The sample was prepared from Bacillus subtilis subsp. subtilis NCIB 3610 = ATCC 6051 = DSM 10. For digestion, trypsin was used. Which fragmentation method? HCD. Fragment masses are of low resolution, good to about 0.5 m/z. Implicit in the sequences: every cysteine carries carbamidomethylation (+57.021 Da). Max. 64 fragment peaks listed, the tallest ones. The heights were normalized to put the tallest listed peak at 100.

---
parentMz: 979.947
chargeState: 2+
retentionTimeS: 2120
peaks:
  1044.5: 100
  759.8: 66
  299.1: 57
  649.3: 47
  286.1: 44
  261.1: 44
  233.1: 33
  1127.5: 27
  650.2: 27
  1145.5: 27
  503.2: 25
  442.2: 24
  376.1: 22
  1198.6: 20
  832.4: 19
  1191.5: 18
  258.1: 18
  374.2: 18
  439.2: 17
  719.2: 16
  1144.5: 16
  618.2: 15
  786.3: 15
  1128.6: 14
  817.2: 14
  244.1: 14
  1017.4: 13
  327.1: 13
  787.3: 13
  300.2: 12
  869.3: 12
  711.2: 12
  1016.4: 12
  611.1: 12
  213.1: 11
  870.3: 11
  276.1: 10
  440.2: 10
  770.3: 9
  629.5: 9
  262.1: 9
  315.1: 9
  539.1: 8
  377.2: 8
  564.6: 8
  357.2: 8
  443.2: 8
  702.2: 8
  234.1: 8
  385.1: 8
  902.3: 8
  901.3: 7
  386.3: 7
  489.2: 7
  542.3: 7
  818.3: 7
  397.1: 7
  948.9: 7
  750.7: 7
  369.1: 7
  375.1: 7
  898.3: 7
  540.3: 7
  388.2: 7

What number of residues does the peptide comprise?
It has 15 residues.

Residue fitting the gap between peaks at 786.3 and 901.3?
The residue mass of aspartate (D) is 115.0, which matches the gap of 115.0.

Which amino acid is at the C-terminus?
Lysine [K].

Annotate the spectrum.
| m/z | ion |
|---|---|
| 759.8 | y12²⁺ |
| 299.1 | a2 |
| 649.3 | y5 |
| 1127.5 | y9-NH3 |
| 442.2 | b3 |
| 258.1 | y2-H2O |
| 439.2 | y3 |
| 1144.5 | y9 |
| 786.3 | y6 |
| 1128.6 | y9-NH3 M+1 |
| 327.1 | b2 |
| 1016.4 | y8 |
| 276.1 | y2 |
| 629.5 | y10²⁺ |
| 539.1 | b4 |
| 443.2 | b3 M+1 |
| 702.2 | b5 |
| 901.3 | y7 |

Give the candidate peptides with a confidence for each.
YYDPYIQDDHPLYEK
P(correct): 99%